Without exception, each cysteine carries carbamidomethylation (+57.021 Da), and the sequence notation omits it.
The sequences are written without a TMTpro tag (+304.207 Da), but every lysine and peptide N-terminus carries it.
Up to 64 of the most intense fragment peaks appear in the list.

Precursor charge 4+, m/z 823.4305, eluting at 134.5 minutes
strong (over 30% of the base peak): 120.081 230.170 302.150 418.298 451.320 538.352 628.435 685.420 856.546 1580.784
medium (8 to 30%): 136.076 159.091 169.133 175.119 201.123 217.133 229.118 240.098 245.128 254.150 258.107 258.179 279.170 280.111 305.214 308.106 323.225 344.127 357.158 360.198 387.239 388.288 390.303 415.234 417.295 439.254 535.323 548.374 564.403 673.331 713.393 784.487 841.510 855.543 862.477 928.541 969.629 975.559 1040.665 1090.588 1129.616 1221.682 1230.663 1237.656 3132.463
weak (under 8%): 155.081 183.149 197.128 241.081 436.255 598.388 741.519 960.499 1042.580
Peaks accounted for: 418.298: b_1, 856.546: b_5, 120.081: Imm-F, 628.435: b_3, 305.214: cleaved tag, 344.127: PMD internal, 390.303: a_1, 1040.665: b_7, 258.107: GAE internal, 254.150: GPV internal, 969.629: b_6, 240.098: GAE-H2O internal, 357.158: PVC internal, 439.254: PIID internal, 279.170: y_2, 741.519: b_4
Putative peptide: LPIIDIAPMDIGGAEQEFGVDIGPVCFL [0.90]
Mods: only the fixed ones | Error: -0.3 ppm | Matched intensity: 33% | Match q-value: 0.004 | Protein match: Collagen alpha-1(II) chain (Col2a1, P28481) | Protein positions: 1460-1487 | Species: Mus musculus | Residues whose order the peaks leave open: P2-I3, P8-C26, F27-L28

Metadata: The material is from Mus musculus. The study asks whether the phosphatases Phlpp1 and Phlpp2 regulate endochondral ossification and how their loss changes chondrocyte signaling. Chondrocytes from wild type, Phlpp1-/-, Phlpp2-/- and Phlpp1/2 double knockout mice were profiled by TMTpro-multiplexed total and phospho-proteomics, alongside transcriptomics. Enzyme: trypsin. Acquired on Orbitrap Fusion Lumos.